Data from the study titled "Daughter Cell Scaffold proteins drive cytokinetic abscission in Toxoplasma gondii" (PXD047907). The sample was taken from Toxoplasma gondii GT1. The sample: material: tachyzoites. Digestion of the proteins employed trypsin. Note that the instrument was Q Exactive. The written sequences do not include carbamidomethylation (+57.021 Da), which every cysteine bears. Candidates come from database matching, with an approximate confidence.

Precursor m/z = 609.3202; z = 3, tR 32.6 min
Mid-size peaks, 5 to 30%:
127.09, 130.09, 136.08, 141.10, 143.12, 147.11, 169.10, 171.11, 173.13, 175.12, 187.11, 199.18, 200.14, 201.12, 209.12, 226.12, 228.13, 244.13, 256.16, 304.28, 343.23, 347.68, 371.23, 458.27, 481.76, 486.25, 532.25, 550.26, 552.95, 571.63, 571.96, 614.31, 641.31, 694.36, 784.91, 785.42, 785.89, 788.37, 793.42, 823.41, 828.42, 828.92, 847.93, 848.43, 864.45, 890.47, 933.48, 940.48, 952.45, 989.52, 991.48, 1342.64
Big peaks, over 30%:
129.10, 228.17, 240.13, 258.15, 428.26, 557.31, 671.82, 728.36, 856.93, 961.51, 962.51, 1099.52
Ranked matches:
* IGSLIDKFEEHEGPVR (very strong)
Calculated mass: 1824.9370 Da
Error: +1.0 ppm
Matched intensity: 50%
Bond coverage: 14 of 15
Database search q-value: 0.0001
Organism: Toxoplasma gondii
Measured neutral mass: 1824.939 Da
Order not fixed by the main ion series: P14-V15
Fragment matches:
428.26: y4
728.36: b13++
856.93: y15++
240.13: b3-H2O
258.15: b3
671.82: y11++
1099.52: y9
557.31: y5
175.12: y1
694.36: y6
614.31: y10++
952.45: y8
171.11: b2
823.41: y7
143.12: a2
571.96: y15+++ M+1
173.13: internal-SL-CO
571.63: y15+++
785.42: y13++ M+1
201.12: internal-SL
550.26: y9++
1342.64: y11
828.92: y14++ M+1
347.68: y6++
371.23: b4
848.43: y15-NH3++
828.42: y14++
343.23: a4
847.93: y15-H2O++
244.13: internal-DK
784.91: y13++